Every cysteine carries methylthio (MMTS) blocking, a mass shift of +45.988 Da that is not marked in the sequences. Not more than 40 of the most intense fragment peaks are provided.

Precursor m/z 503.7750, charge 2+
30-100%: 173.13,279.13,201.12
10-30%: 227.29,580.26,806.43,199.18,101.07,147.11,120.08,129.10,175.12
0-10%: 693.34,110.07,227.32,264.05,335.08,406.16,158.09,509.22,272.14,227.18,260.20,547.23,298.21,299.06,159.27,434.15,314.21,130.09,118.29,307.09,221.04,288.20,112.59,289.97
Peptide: TVLIACNVK
Confidence in the match: 99%
Close rivals: none found
Error: +0.3 ppm | Explained intensity: 60% | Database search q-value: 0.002 | Taxon: Homo sapiens | Neutral mass: 1005.535 Da | Order not shown by the fragments: T1-V2, C6-V8
Peak annotations:
y1-H2O 129.10
y1-NH3 130.09
y1 147.11
a2 173.13
internal-LI-CO 199.18
b2 201.12
internal-AC 221.04
internal-LI 227.18
internal-CN 264.05
internal-LIA 298.21
b3 314.21
internal-ACN 335.08
internal-ACNV 434.15
y4 509.22
y5 580.26
y6 693.34
y7 806.43

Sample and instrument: Taxonomy: Homo sapiens. Sample details: strain: HEK293T; material: whole-cell lysate; extract: none (whole-cell digest); pool: Control-PEROXO and HA-PEROXO cells combined, high pH fractionated. The proteins underwent trypsin digestion. Spectra from Q Exactive HF-X.